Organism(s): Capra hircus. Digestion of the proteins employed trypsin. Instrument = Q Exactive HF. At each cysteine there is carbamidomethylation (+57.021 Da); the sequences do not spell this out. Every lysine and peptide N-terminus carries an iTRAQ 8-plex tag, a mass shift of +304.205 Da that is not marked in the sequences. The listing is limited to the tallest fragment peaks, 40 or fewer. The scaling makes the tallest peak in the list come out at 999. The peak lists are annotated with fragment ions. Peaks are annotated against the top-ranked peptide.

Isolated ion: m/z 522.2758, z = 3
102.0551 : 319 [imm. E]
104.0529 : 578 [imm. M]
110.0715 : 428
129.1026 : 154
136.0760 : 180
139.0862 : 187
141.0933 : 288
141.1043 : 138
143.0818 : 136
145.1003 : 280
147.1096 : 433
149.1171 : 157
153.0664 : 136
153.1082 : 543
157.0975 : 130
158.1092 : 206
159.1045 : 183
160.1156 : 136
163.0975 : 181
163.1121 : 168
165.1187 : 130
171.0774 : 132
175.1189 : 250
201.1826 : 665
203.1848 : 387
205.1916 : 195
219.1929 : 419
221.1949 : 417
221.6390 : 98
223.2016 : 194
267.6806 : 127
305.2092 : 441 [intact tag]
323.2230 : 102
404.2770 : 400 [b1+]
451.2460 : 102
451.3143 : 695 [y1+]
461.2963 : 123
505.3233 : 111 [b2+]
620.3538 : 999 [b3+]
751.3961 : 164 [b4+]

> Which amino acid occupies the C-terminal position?
K = lysine.

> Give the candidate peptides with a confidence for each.
#1 VTDMESM(+15.99)K: very likely, 90%

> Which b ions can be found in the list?
b1, b2, b3 and b4.